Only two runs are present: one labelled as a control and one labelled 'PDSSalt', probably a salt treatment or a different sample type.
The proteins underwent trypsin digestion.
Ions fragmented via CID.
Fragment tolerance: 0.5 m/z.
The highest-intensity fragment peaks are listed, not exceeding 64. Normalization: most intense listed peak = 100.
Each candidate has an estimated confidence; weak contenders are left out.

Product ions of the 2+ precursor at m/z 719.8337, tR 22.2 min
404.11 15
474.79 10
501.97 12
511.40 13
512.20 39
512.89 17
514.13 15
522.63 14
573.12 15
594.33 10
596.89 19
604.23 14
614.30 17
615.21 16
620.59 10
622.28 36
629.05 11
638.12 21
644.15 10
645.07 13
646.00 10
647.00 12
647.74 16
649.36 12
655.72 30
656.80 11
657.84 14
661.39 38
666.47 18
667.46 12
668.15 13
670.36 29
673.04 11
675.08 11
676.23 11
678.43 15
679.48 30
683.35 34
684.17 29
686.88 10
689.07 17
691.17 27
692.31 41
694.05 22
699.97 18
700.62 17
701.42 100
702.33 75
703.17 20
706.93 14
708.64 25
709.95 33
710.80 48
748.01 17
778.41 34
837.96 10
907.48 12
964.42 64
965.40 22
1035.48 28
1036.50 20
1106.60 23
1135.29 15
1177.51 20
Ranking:
  TC(cam)AAAGESSSQITR: 99%
Monoisotopic mass: 1437.6518 Da
Mass error: +0.7 ppm
Share of listed intensity explained: 21%
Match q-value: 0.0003
Order taken from the database: T1-C2, S10-R14
Annotation: 604.23 y(5) | 778.41 y(7) +SS | 907.48 y(8) +E | 964.42 y(9) +G | 1035.48 y(10) +A | 1106.60 y(11) +A | 1177.51 y(12) +A | 404.11 b(4) | 710.80 prec-H2O 2+ | 965.40 y(9) 13C | 1036.50 y(10) 13C